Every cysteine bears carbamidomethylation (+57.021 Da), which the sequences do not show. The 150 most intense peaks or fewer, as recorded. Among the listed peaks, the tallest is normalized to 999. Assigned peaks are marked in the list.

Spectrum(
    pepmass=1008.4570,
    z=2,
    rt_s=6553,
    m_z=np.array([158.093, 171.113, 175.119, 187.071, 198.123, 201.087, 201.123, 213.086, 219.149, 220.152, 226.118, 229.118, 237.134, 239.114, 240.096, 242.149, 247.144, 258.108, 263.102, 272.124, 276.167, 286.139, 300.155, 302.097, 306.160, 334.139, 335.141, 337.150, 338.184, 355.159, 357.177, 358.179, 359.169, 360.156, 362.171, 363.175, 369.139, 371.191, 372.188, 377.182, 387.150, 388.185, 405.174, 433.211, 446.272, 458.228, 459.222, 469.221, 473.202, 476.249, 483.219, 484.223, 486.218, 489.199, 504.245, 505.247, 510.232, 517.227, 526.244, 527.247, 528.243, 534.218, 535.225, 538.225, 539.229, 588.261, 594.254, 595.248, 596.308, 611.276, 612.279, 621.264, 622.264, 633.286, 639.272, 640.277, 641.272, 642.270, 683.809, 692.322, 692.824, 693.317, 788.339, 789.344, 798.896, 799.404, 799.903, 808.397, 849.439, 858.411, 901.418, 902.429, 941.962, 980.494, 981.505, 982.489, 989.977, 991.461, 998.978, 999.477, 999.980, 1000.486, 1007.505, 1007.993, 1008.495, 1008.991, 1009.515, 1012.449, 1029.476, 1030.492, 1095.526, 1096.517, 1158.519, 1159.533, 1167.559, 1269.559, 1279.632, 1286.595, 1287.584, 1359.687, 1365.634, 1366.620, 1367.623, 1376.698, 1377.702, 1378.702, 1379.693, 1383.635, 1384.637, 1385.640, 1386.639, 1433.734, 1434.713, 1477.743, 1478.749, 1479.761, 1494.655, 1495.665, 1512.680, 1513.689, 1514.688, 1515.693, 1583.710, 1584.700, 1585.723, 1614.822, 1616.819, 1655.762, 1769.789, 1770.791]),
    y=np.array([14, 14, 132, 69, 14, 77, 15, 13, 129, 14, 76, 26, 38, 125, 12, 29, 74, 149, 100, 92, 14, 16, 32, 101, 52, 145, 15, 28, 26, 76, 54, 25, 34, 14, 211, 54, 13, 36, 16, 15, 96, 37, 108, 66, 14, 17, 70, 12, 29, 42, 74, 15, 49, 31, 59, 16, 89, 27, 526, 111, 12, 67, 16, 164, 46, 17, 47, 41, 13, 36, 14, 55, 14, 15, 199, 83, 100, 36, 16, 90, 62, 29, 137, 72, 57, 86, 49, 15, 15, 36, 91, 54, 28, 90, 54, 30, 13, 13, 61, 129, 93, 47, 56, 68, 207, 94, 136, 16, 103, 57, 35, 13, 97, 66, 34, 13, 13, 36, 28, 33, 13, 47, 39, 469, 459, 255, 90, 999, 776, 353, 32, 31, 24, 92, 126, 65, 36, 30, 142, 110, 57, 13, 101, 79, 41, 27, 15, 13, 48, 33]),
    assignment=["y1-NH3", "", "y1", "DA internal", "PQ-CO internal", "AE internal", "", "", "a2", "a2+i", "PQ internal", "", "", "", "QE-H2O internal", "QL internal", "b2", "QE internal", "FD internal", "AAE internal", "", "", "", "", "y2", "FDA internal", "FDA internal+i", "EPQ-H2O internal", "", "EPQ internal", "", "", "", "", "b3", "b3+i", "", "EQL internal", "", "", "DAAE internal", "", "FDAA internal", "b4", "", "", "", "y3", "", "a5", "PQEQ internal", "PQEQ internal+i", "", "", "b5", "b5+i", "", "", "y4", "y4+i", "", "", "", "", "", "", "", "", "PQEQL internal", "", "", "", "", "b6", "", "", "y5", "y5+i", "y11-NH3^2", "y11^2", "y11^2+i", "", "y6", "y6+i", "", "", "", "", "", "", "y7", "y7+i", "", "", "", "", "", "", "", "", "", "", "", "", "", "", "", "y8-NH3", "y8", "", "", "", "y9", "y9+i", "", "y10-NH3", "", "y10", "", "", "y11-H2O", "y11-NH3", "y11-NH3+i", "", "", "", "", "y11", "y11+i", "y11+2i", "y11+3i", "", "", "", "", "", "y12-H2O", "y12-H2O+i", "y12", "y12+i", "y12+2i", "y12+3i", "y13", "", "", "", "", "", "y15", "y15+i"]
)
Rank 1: VFDAAEPQEQLFDGYMR (prob. 0.99)
Modifications: none
Chemical formula: C90H130N22O29S
Share of listed intensity explained: 56%
Protein: Uncharacterized protein (SPO0348, Q5LXE2)
Position in protein: 154-170
Taxon: Ruegeria pomeroyi
Order taken from the database: V1-F2
Probably mixed in: DGEVHTPLADCFLNGITR (2+, m/z 1007.98): 276.167 y2 | 302.097 b3 | 446.272 y4 | 538.225 b5 | 639.272 b6 | 980.494 y8 | 1095.526 y9 | 1376.698 y12 | 1477.743 y13

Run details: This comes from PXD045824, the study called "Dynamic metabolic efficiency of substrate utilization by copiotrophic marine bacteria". The study covers Alteromonas macleodii and Ruegeria pomeroyi DSS-3. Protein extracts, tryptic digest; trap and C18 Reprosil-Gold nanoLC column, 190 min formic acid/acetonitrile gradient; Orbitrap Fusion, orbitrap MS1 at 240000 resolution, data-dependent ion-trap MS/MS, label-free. Experimental condition: strain: DSS-3; material: cells; medium: acetate. For digestion, trypsin was used. Instrument: Orbitrap Fusion.